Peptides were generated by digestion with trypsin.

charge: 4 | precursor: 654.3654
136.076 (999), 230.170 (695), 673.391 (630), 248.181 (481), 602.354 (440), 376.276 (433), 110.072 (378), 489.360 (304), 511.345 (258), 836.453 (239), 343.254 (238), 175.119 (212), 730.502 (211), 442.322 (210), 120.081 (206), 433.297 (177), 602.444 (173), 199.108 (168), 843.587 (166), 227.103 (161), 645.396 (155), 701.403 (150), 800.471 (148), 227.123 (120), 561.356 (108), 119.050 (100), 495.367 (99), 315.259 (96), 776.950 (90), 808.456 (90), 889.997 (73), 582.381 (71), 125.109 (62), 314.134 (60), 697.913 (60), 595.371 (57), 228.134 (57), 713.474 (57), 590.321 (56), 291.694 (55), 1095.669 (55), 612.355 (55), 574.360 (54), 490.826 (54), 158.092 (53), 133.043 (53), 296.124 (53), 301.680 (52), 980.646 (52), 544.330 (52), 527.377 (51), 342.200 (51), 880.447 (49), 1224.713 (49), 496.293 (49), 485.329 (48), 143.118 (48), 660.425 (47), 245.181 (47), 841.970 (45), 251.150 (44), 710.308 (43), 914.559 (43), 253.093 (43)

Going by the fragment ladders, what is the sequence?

The uncharged mass of the precursor at m/z 654.3654 (4+) is 2613.432 Da.

y ladder as read from the C-terminus, with water plus a proton (19.018) as the base:
y1 376.276: +357.258 = K(+229.16)
y2 489.360: +113.084 = L/I
y3 602.444: +113.084 = L/I
y4 730.502: +128.058 = Q
y5 843.587: +113.085 = L/I
y6 980.646: +137.059 = H
y7 1095.669: +115.023 = D
y8 1224.713: +129.044 = E
From the last y ion to the intact peptide (MH+): 1389.73 = a gap, left open

b ladder from the N-terminus, baseline proton = 1.007:
b1 343.254: +342.247 = L/I with the terminal +229.16
b2 442.322: +99.068 = V
b3 602.354: +160.032 = C(+57.02)
b4 673.391: +71.037 = A
b5 836.453: +163.062 = Y

Across the two ladders, b 836.453 to the complement of y 1224.713: 554.28 = a gap, left open

The steps fix [+229.1629]-LVC[+57.0215]AY[gap 554.28]EDHLQLLK[+229.1629], where a mass stands for residues that they leave open. Each L may be isoleucine.

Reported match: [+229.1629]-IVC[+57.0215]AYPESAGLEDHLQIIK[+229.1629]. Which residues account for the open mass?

Gap 554.28 -> PESAGL (554.270)
Total: 2613.424 Da calculated, 2613.432 Da from the precursor.

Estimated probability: 0.99
Fragment matches: y1 = 376.276, y2 = 489.360, y2++ = 245.181, y3 = 602.444, y4 = 730.502, y5 = 843.587, y6 = 980.646, y6++ = 490.826, y7 = 1095.669, y8 = 1224.713, y10++ = 697.913, y12++ = 776.950, y14++ = 889.997, b1 = 343.254, b2 = 442.322, b3 = 602.354, b4 = 673.391, b5 = 836.453, y4-NH3 = 713.474, a1 = 315.259, a3 = 574.360, a4 = 645.396, a5 = 808.456, int PE-CO = 199.108, int PE = 227.103, int HL = 251.150, int DH = 253.093, int PES-H2O = 296.124, int PES = 314.134, imm(H) = 110.072, imm(C(cam)) = 133.043, imm(Y) = 136.076, intact tag = 230.170